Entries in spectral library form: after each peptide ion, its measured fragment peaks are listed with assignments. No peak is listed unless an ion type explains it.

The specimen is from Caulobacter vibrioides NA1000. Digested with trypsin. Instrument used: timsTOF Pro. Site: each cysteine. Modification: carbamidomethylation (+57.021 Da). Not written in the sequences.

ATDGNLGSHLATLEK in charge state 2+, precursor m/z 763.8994
258.144 (I=0.048) [y2-H2O]
276.154 (I=0.087) [y2]
287.096 (I=0.124) [internal DGN]
459.180 (I=0.157) [b5]
474.724 (I=0.073) [b10-H2O^2]
490.282 (I=0.066) [y4]
554.265 (I=0.072) [b6-H2O]
555.244 (I=0.136) [b6-NH3]
561.321 (I=0.178) [y5]
572.264 (I=0.210) [b6]
583.322 (I=0.055) [y11-NH3^2]
591.828 (I=0.052) [y11^2]
611.833 (I=0.066) [y12-NH3^2]
612.260 (I=0.049) [b7-NH3]
669.340 (I=0.111) [y13-NH3^2]
674.407 (I=0.168) [y6]
699.290 (I=0.048) [b8-NH3]
719.370 (I=0.125) [y14-H2O^2]
811.471 (I=0.090) [y7]
853.383 (I=0.121) [b9]
898.502 (I=0.147) [y8]
955.518 (I=1.000) [y9]
966.453 (I=0.121) [b10]
1037.499 (I=0.066) [b11]
1138.540 (I=0.068) [b12]
1251.637 (I=0.110) [b13]
1337.678 (I=0.077) [y13-NH3]
1354.697 (I=0.652) [y13]
1380.672 (I=0.060) [b14]
Est. probability: 0.90